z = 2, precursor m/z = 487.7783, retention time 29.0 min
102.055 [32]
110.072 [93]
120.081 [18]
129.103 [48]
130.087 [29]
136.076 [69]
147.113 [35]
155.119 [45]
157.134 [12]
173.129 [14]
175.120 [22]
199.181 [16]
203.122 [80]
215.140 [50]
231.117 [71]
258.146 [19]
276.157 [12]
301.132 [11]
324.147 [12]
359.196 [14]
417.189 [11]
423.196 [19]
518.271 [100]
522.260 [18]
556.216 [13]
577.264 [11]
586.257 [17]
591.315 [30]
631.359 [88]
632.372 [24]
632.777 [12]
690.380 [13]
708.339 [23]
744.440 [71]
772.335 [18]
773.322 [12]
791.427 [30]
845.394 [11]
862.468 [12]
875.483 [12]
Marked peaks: {"y1+": 175.120, "a2+": 203.122, "b2+": 231.117, "y5+": 518.271, "y6+": 631.359, "y7+": 744.440, "y8+": 875.483}
Match: VMIIGATNR
Estimated confidence: high
Alternatives: none close
Elemental formula: C41H75N13O12S
Monoisotopic mass: 973.5379 Da
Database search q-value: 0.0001
From protein: Outer mitochondrial transmembrane helix translocase (MSP1, P28737)
Residues: 229-237
Order taken from the database: G5-N8

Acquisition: Source species: Saccharomyces cerevisiae. The peptides result from digestion with trypsin. Ion dissociation was performed by HCD.